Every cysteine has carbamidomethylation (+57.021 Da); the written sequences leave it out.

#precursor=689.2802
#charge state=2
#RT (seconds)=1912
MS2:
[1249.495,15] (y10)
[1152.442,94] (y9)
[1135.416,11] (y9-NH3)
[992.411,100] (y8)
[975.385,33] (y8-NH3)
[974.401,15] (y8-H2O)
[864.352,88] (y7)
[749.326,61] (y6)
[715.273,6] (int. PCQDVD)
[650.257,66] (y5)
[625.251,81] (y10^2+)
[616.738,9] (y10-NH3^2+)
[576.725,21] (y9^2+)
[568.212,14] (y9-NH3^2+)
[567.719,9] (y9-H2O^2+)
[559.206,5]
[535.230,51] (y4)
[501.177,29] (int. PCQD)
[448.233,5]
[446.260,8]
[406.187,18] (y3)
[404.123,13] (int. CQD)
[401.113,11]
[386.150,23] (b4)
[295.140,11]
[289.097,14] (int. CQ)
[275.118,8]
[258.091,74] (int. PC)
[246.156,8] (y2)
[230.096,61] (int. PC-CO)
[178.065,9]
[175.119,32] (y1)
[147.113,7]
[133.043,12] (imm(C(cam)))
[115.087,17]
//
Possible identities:
1. GAPCQDVDECAR | 99%
PTMs: only the fixed ones; Chemical formula: C52H84N18O22S2; Monoisotopic mass: 1376.5449 Da; Bonds covered: 10 of 11; Source protein: Latent-transforming growth factor beta-binding protein 4 (LTBP4, Q8N2S1); Species: Homo sapiens; Stretches of unproven order: G1-A2

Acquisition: organism=Homo sapiens. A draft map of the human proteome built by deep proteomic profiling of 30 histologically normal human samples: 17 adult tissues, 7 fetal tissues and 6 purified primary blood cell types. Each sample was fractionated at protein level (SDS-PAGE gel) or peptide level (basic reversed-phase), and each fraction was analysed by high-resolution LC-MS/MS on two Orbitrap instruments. Experimental condition: clinical group: histologically normal; time: fetal; material: placenta; extract: basic reversed-phase peptide fractionation; method: basic reversed-phase fractionation, LTQ Orbitrap Elite; fraction: 20. The fragments were produced by HCD.